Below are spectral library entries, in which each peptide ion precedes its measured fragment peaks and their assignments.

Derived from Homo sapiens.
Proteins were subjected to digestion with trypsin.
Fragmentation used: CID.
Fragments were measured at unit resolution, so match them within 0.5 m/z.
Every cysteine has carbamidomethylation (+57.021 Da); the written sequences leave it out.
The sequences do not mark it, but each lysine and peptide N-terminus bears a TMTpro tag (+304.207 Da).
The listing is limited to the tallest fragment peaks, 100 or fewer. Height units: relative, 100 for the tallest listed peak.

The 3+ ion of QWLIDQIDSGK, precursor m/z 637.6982
244.13 = 9
321.11 = 4
357.19 = 5
366.65 = 4
371.23 = 4
388.24 = 5
403.20 = 4
412.26 = 4 <y5^2+>
423.25 = 14 <b4^2+>
423.77 = 8
433.23 = 4
442.78 = 8
449.25 = 4
451.27 = 59 <y1>
452.28 = 10 <y1 isotope>
459.26 = 4
472.19 = 7
473.19 = 4
476.40 = 4
480.71 = 5
508.37 = 63 <y2>
509.37 = 20 <y2 isotope>
522.29 = 7
524.70 = 4
525.23 = 5
533.61 = 4
534.27 = 4
539.30 = 5
542.33 = 4
544.79 = 21
545.24 = 22 <b6^2+>
548.34 = 6
549.35 = 4
551.26 = 4
558.22 = 5
559.73 = 7
560.22 = 6
564.30 = 6
577.34 = 5 <y3-H2O>
578.01 = 4
579.29 = 4
587.29 = 8
587.78 = 5
588.36 = 6
594.19 = 4
595.32 = 34 <y3>
596.24 = 11 <y3 isotope>
598.08 = 6
598.50 = 4
601.30 = 75
601.81 = 100 <b7^2+>
602.32 = 16
616.32 = 5
616.77 = 5
617.43 = 4
619.40 = 4 <b2>
620.26 = 16
621.16 = 8
625.52 = 5
626.06 = 22
626.54 = 9
627.17 = 5
628.80 = 9
629.34 = 12
631.58 = 9
658.76 = 4
659.31 = 11 <b8^2+>
661.32 = 4
675.13 = 4
676.65 = 7
682.34 = 4
692.46 = 23
693.47 = 21
696.48 = 5
702.33 = 42 <b9^2+>
702.88 = 55
703.80 = 4
710.36 = 70 <y4>
710.90 = 5
711.41 = 35
721.86 = 15 <b10-H2O^2+>
722.28 = 12
722.78 = 6
730.80 = 4
731.31 = 11
731.78 = 8
732.37 = 20 <b3>
733.35 = 10 <b3 isotope>
758.37 = 7
761.84 = 5
762.39 = 10
805.33 = 5
823.45 = 5 <y5>
845.46 = 32 <b4>
846.50 = 17 <b4 isotope>
847.39 = 6
897.36 = 5
960.41 = 5
1088.57 = 13 <b6>
1089.54 = 8 <b6 isotope>
Reliability: firm, 99%

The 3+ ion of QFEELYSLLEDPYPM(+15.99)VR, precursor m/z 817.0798
356.11 = 3
358.16 = 4
389.66 = 6 <y6^2+>
443.33 = 3
451.35 = 5
454.34 = 14
455.20 = 4
474.27 = 3
476.25 = 17 <b5^2+>
476.76 = 6
518.28 = 70 <y4>
519.23 = 24 <y4 isotope>
520.35 = 4
557.76 = 17 <b6^2+>
558.33 = 19
559.23 = 4
587.34 = 3
592.29 = 47
592.77 = 29
593.30 = 8
601.41 = 16 <b7^2+>
601.93 = 6
647.34 = 4
647.80 = 4
648.29 = 6
648.84 = 90 <b8-H2O^2+>
649.43 = 99
657.82 = 23 <b8^2+>
658.34 = 19
658.82 = 3
681.31 = 8 <y5>
682.35 = 3 <y5 isotope>
709.41 = 5 <b3>
710.33 = 4
713.93 = 3
714.37 = 65 <b9^2+>
714.89 = 59
715.50 = 21
721.31 = 4
777.59 = 3
778.43 = 100 <y6>
778.91 = 25 <b10^2+>
779.45 = 90
780.42 = 11
790.66 = 3
796.01 = 3
799.41 = 11
800.39 = 3
827.41 = 3 <b11-H2O^2+>
836.34 = 3 <b11^2+>
836.92 = 5
838.43 = 18 <b4>
839.46 = 8 <b4 isotope>
884.93 = 10
885.38 = 16 <b12^2+>
885.88 = 5
893.42 = 80 <y7>
894.42 = 48 <y7 isotope>
895.40 = 12
931.63 = 4
951.56 = 27 <b5>
952.57 = 14 <b5 isotope>
958.45 = 3
966.45 = 14
966.97 = 26 <b13^2+>
967.48 = 8
967.97 = 4
981.42 = 3
1004.50 = 3 <y8-H2O>
1022.04 = 3
1022.47 = 47 <y8>
1023.45 = 38 <y8 isotope>
1024.44 = 7
1047.57 = 4
1088.99 = 3
1089.51 = 4
1114.57 = 24 <b6>
1115.53 = 17 <b6 isotope>
1116.61 = 4
1135.55 = 20 <y9>
1136.56 = 17 <y9 isotope>
1137.50 = 5
1138.01 = 6
1138.52 = 22 <b16^2+>
1139.13 = 15
1183.61 = 23 <b7-H2O>
1184.59 = 14
1201.59 = 10 <b7>
1202.57 = 9 <b7 isotope>
1296.70 = 3 <b8-H2O>
1314.62 = 11 <b8>
1315.68 = 9 <b8 isotope>
1316.64 = 3
1427.73 = 3 <b9>
1556.76 = 6 <b10>
1557.79 = 8
1671.80 = 12 <b11>
1672.84 = 16
1673.83 = 6
1932.85 = 4
Reliability: firm, 99%

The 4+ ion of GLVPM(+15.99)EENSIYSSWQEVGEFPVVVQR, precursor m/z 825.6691
303.18 = 5 <y2>
349.20 = 5
402.29 = 17 <y3>
403.27 = 4 <y3 isotope>
451.38 = 5
475.35 = 10 <b2>
501.35 = 10 <y4>
503.16 = 4
546.39 = 4 <a3>
565.39 = 4
573.45 = 6
574.42 = 100 <b3>
575.36 = 25 <b3 isotope>
595.75 = 5
600.37 = 6 <y5>
617.21 = 10
618.21 = 6
630.30 = 18
630.82 = 7
639.29 = 15
639.83 = 17
686.24 = 8
686.84 = 32
687.37 = 23
687.86 = 6
695.84 = 9
696.32 = 6
696.98 = 6
697.46 = 77 <y6>
698.44 = 29 <y6 isotope>
699.44 = 6
718.66 = 5
724.37 = 4
757.54 = 6
764.41 = 4
770.53 = 4
771.27 = 4
776.54 = 5
777.36 = 15
777.97 = 14
781.27 = 4
786.95 = 4 <y13^2+>
797.64 = 4
799.37 = 12
800.34 = 7
808.35 = 5
813.79 = 4
814.36 = 4
817.09 = 5
844.52 = 28 <y7>
845.48 = 12 <y7 isotope>
846.40 = 4
855.92 = 4
863.39 = 4
868.95 = 5
873.93 = 5 <y15^2+>
874.39 = 8
874.92 = 4
880.36 = 7
881.30 = 4
903.41 = 4
910.13 = 5
934.20 = 4
947.46 = 4 <b6>
948.45 = 4
955.44 = 21
955.95 = 30 <y16^2+>
956.55 = 15
963.41 = 4
967.03 = 11
967.73 = 6
968.14 = 5
973.59 = 14 <y8>
974.53 = 5 <y8 isotope>
980.41 = 6
1000.18 = 4
1011.97 = 4
1012.51 = 7
1013.00 = 6
1030.55 = 35 <y9>
1031.58 = 20 <y9 isotope>
1032.51 = 6
1050.47 = 7
1051.43 = 4
1066.44 = 4
1067.37 = 5
1076.53 = 4 <b7>
1077.46 = 4
1086.01 = 8
1086.50 = 11 <b16^2+>
1087.00 = 4
1129.64 = 5 <y10>
1135.53 = 5
1136.03 = 9 <b17^2+>
1136.51 = 5
1213.47 = 7
1229.09 = 5
1259.65 = 4 <b9-H2O>
1302.60 = 4
1390.71 = 6 <b10>
Reliability: firm, 99%